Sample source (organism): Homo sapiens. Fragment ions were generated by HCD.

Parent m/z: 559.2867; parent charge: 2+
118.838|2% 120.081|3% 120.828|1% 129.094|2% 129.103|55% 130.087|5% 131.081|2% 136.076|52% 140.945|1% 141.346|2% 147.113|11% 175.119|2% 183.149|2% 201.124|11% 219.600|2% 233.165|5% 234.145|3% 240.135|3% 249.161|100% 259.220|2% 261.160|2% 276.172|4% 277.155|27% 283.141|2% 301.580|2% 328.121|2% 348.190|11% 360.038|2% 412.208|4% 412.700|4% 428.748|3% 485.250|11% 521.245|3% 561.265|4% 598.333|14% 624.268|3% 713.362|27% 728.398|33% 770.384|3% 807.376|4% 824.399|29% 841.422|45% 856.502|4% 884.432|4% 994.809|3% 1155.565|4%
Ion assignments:
- 129.103: y1-H2O
- 130.087: y1-NH3
- 136.076: immonium Y
- 147.113: y1
- 234.145: y2
- 249.161: a2
- 277.155: b2
- 348.190: y3
- 412.208: y7-H2O^2
- 412.700: y7-NH3^2
- 485.250: y4
- 598.333: y5
- 713.362: y6
- 770.384: b6
- 824.399: y7-NH3
- 841.422: y7
- 884.432: b7
Likeliest peptide: YIQDLHNSK
Confidence: firm
Modifications: none
Elemental formula: C49H76N14O16
Error: +2.2 ppm
Share of listed intensity explained: 78%
Bonds covered: 7 of 8
Source protein: Chondroitin sulfate synthase 3 (CHSY3, Q70JA7)
Organism: Homo sapiens
Precursor neutral mass: 1116.559 Da
Order not fixed by the main ion series: Y1-I2